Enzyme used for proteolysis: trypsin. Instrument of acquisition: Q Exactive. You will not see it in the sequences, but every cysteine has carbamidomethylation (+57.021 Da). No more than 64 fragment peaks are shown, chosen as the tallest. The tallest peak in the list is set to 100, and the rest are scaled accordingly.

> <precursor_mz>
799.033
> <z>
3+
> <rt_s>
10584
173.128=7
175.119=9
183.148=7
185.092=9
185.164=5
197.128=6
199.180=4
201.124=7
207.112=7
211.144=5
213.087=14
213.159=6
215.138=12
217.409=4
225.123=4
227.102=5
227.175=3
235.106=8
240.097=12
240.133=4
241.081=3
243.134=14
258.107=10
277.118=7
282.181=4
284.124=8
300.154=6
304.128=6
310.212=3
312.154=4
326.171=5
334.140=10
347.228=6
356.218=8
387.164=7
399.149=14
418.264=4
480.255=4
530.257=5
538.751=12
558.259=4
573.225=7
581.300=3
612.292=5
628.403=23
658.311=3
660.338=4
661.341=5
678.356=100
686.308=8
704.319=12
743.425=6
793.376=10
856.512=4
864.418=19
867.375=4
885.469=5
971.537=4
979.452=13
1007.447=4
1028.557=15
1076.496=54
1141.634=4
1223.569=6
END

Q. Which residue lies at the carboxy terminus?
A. Arginine [R].

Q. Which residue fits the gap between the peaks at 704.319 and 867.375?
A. The peaks are 163.056 apart, matching tyrosine (Y) with residue mass 163.063.

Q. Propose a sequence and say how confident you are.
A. EQFEGIYASFFPDADPTAYAR
Assignment confidence: near certain
Alternatives: none found

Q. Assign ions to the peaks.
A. [(175.119, "y_1"), (185.092, "internal PD-28"), (207.112, "internal YA-28"), (213.087, "internal PD"), (235.106, "internal YA"), (240.097, "b_2-18"), (241.081, "b_2-17"), (258.107, "b_2"), (277.118, "internal FE"), (284.124, "internal PDA"), (300.154, "internal EGI"), (334.140, "internal FEG"), (387.164, "b_3-18"), (399.149, "internal PDAD"), (480.255, "y_4"), (538.751, "y_10^2"), (573.225, "b_5-18"), (581.300, "y_5"), (612.292, "y_11^2"), (660.338, "y_6-18"), (661.341, "y_6-17"), (678.356, "y_6"), (686.308, "b_6-18"), (704.319, "b_6"), (793.376, "y_7"), (864.418, "y_8"), (867.375, "b_7"), (979.452, "y_9"), (1007.447, "b_9-18"), (1076.496, "y_10"), (1223.569, "y_11")]

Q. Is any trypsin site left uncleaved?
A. No.